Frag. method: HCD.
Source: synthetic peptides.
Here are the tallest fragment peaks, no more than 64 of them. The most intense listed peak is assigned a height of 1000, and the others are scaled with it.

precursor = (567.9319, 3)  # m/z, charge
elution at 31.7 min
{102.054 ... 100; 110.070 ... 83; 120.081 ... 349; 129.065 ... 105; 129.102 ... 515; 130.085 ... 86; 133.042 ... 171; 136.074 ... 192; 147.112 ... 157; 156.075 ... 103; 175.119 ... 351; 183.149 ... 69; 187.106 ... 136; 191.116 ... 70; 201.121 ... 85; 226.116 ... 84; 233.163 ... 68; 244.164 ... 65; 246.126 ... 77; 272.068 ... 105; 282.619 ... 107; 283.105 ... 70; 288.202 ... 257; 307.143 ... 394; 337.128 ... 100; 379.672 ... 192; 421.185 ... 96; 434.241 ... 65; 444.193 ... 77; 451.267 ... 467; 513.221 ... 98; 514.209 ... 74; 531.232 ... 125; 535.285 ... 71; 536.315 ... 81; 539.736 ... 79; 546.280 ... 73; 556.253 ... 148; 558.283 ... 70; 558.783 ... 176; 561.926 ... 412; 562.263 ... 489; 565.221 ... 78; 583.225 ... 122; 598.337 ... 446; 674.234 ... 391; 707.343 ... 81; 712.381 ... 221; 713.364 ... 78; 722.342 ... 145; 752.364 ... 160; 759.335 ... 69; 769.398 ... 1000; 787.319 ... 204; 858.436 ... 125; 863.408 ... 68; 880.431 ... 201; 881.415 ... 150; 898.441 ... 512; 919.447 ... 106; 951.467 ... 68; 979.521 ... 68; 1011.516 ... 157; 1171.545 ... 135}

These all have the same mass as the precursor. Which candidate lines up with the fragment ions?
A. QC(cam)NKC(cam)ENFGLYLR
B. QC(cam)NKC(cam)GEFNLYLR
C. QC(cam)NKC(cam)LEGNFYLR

Result: C, QC(cam)NKC(cam)LEGNFYLR.

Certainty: 99%
Identified fragments: y1 = 175.12; y2 = 288.20; y3 = 451.27; y4 = 598.34; y5 = 712.38; y6 = 769.40; y7 = 898.44; y8 = 1011.52; y9 = 1171.55; y11++ = 707.34; b4 = 531.23; y3-NH3 = 434.24; y6-NH3 = 752.36; y7-H2O = 880.43; y7-NH3 = 881.42; b2-NH3 = 272.07; b4-H2O = 513.22; b4-NH3 = 514.21; b5-NH3 = 674.23; b5-H2O++ = 337.13; b6-NH3 = 787.32; precursor-H2O+++ = 561.93; precursor-NH3+++ = 562.26; immonium E = 102.05; immonium F = 120.08; immonium C(cam) = 133.04; immonium Y = 136.07